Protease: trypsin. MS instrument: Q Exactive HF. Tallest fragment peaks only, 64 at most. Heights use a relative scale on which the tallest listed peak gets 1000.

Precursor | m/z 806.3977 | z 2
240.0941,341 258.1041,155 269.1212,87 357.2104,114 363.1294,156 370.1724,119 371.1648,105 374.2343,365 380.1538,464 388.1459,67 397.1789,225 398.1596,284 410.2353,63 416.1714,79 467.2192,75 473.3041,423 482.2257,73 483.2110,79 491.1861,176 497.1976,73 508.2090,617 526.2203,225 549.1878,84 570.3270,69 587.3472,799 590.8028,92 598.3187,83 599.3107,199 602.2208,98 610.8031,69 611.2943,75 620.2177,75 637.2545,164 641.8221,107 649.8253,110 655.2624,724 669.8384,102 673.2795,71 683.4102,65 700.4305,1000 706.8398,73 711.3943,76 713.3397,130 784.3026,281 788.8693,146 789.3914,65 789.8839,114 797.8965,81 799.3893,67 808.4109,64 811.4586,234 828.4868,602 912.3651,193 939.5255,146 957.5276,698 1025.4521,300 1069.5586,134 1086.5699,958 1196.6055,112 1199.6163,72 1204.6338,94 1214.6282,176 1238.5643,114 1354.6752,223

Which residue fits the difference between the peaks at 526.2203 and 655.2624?
Here the gap is 129.0421, a match for glutamate (E) with its residue mass of 129.0426.

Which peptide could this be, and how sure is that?
(pyro)-QQGTQEEQLNVNLK 99%

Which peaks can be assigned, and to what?
| m/z | ion |
|---|---|
| 374.2343 | y(3) |
| 473.3041 | y(4) |
| 587.3472 | y(5) |
| 700.4305 | y(6) |
| 828.4868 | y(7) |
| 957.5276 | y(8) |
| 1086.5699 | y(9) |
| 1214.6282 | y(10) |
| 240.0941 | b(2) |
| 398.1596 | b(4) |
| 526.2203 | b(5) |
| 655.2624 | b(6) |
| 784.3026 | b(7) |
| 912.3651 | b(8) |
| 1025.4521 | b(9) |
| 1238.5643 | b(11) |
| 357.2104 | y(3)-17 |
| 570.3270 | y(5)-17 |
| 683.4102 | y(6)-17 |
| 811.4586 | y(7)-17 |
| 939.5255 | y(8)-18 |
| 1196.6055 | y(10)-18 |
| 599.3107 | y(10)-17^2 |
| 649.8253 | y(11)-17^2 |
| 1354.6752 | y(12)-18 |
| 380.1538 | b(4)-18 |
| 508.2090 | b(5)-18 |
| 637.2545 | b(6)-18 |
| 269.1212 | a(3) |
| 258.1041 | internal-QE |
| 416.1714 | internal-GTQE |

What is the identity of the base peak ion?
mz=700.4305; ion=y(6); description=the last 6 residues (LNVNLK), charge 1+